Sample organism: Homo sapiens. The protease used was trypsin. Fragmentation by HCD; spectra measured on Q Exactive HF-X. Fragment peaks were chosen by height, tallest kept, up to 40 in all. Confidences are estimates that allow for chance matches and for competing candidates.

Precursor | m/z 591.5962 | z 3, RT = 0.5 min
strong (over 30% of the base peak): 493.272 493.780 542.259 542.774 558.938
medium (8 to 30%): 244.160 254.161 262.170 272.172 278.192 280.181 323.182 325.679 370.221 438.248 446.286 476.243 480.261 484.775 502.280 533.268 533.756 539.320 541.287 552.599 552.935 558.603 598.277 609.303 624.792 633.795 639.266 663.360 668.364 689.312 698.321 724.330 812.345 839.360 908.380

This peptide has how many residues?
Residue count: 14.

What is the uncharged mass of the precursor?
1771.767 Da, from (m/z − 1.00728) × 3.

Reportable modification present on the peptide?
The answer is yes: a heavy SILAC label on R2, a SILAC label on K4, phosphorylation on S7 and a SILAC label on K14.

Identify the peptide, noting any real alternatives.
ER[Label:13C(6)]DK[Label:2H(4)]EVS[Phospho]DDEAEEK[Label:2H(4)], probability 0.99

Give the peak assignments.
262.170 (y2-H2O) | 280.181 (y2) | 325.679 (b5-H2O(2+)) | 476.243 (b8-H3PO4(2+)) | 480.261 (y4) | 533.756 (b9-H3PO4(2+)) | 539.320 (b4) | 558.938 (precursor-H3PO4(3+)) | 598.277 (b10-H3PO4(2+)) | 609.303 (y5) | 633.795 (b11-H3PO4(2+)) | 668.364 (b5) | 698.321 (b12-H3PO4(2+)) | 724.330 (y6) | 839.360 (y7) | 908.380 (y8-H3PO4)

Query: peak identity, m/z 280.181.
m/z 280.181 is due to y2, that is, the last 2 residues (EK), charge 1+.

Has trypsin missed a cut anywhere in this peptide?
No site was missed.

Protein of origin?
Heat shock protein HSP 90-alpha (HSP90AA1, P07900), residues 225 to 238.